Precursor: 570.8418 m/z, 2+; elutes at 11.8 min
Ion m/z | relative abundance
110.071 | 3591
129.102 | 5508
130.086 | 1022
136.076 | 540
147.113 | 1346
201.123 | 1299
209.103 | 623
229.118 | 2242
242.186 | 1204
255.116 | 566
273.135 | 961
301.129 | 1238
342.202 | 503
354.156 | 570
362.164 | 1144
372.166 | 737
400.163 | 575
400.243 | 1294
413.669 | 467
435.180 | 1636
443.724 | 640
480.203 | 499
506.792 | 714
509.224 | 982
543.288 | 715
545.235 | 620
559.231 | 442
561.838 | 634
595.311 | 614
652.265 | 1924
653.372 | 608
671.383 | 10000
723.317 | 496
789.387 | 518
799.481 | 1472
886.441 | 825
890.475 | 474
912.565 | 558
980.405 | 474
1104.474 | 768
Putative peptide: DLLKPGDRVK
Certainty: probable
Next best: none
Modifications: none
Explained intensity: 54%
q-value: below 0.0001
Protein: Translation initiation factor IF-1 (Amuc_1324, B2UKM5)
Organism: Akkermansia muciniphila
Measured neutral mass: 1139.669 Da
Peak annotations: 129.102 = y1-18, 130.086 = y1-17, 147.113 = y1, 201.123 = a2, 229.118 = b2, 242.186 = int LK, 342.202 = b3, 400.243 = y7(2+), 561.838 = prec-18(2+), 653.372 = y6-18, 671.383 = y6, 799.481 = y7, 912.565 = y8

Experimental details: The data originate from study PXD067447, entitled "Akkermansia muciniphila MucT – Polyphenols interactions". Sample species: Akkermansia muciniphila ATCC BAA-835. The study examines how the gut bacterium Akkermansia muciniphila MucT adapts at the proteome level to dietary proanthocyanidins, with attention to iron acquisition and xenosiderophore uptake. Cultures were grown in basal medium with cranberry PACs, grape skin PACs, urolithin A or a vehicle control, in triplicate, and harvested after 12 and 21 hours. The sample: strain: MucT (ATCC BAA-835); material: cells; medium: basal medium; treatment: vehicle control; time: 12 h. Digestion of the proteins employed trypsin. Acquisition details: instrument Orbitrap Exploris 480, fragmentation HCD.